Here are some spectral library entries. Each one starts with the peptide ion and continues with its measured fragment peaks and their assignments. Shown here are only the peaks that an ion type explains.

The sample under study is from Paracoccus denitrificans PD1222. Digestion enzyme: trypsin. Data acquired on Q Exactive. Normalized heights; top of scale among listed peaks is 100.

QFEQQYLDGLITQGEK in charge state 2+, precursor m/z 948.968
BEGIN PEAKS
960.4977;100% = y9
562.2847;61% = y5
1073.5857;48% = y10
845.4693;34% = y8
1236.6501;29% = y11
248.1399;27% = a2
644.2703;24% = b5-NH3
405.1773;23% = b3
333.1776;20% = y3
388.1516;17% = b3-NH3
276.1349;17% = b2
807.3338;17% = b6-NH3
675.3707;16% = y6
257.1249;15% = internal-QQ
259.1078;15% = b2-NH3
387.1693;14% = b3-H2O
939.9672;9% = precursor-H2O²⁺
443.2231;7% = y4-H2O
461.2346;7% = y4
1365.7131;7% = y12+i
643.2823;7% = b5-H2O
1347.6841;7% = y12-NH3
136.0761;7% = Imm-Y
1364.7090;6% = y12
368.1568;6% = internal-EQQ-H2O
444.2072;5% = y4-NH3
386.1697;5% = internal-EQQ
147.1133;5% = y1
END PEAKS
Confidence: 99%